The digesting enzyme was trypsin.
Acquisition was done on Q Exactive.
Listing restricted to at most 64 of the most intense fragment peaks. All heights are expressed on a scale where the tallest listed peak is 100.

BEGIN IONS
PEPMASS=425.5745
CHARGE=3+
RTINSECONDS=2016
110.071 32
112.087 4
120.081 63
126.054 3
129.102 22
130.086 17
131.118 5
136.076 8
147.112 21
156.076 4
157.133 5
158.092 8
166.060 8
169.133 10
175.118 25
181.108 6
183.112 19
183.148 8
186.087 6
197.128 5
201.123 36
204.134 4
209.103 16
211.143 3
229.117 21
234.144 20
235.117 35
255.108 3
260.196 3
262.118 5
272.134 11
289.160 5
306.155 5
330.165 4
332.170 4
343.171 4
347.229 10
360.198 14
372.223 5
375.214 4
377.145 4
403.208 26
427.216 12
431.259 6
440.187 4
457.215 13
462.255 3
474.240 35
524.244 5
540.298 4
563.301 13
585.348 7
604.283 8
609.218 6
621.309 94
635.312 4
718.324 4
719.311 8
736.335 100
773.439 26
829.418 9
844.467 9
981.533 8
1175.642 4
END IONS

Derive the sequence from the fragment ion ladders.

The precursor ion (m/z 425.5745, charge 3+) has a neutral mass of 1273.702 Da.

The y series goes from the C-terminus, and its starting value is water plus a proton (19.018):
y1 147.112: +128.094 = K
y2 234.144: +87.032 = S
y3 347.229: +113.085 = L/I
y4 462.255: +115.026 = D
y5 563.301: +101.046 = T
y7 773.439: +210.138 = a gap consistent with L/I + P
y8 844.467: +71.028 = A
y9 981.533: +137.066 = H
y11 1175.642: +194.109 = a mass that would fit P + P
Last y -> MH+ (whole peptide): 99.07 = V

Together the steps give V[194.109]HA[210.138]TDLSK, with each open stretch written as its mass. I and L are not distinguished.

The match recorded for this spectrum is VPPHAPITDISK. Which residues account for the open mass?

- PP: calculated 194.106, observed 194.109
- PI: calculated 210.137, observed 210.138
The peptide's calculated mass is 1273.703 Da.

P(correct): 99%
Explained peaks: {"y1": 147.112, "y2": 234.144, "y3": 347.229, "y4": 462.255, "y5": 563.301, "y7": 773.439, "y8": 844.467, "y9": 981.533, "y10^3+": 360.198, "y11": 1175.642, "b2": 197.128, "y1-H2O": 129.102, "y1-NH3": 130.086, "a2": 169.133, "H immonium": 110.071}